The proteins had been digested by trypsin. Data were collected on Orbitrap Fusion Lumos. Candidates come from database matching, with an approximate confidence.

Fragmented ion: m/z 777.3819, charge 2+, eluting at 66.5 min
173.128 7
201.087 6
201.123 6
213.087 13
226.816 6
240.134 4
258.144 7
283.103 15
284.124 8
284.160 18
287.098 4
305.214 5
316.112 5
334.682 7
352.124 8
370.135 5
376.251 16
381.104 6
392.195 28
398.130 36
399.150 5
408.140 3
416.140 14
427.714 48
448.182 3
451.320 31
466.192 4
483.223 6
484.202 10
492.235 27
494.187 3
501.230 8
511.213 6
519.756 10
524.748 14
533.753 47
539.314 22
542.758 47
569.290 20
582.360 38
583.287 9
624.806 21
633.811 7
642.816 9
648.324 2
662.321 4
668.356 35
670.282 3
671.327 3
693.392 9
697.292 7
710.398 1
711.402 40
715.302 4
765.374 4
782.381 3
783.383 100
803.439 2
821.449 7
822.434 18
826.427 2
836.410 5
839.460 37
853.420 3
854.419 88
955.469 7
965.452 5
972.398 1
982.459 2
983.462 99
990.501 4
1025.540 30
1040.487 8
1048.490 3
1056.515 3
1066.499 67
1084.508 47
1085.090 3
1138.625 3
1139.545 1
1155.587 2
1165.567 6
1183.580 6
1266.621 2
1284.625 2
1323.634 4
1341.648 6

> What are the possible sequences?
EGNDLWQEMK(tmtpro), probability 99%

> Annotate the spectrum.
  451.320 y1
  582.360 y2
  711.402 y3
  839.460 y4
  1025.540 y5
  1138.625 y6
  416.140 b4
  715.302 b6
  972.398 b8
  693.392 y3-H2O
  821.449 y4-H2O
  822.434 y4-NH3
  283.103 b3-H2O
  398.130 b4-H2O
  511.213 b5-H2O
  697.292 b6-H2O
  287.098 int. GND
  305.214 whole tag

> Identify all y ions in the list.
y1, y2, y3, y4, y5 and y6.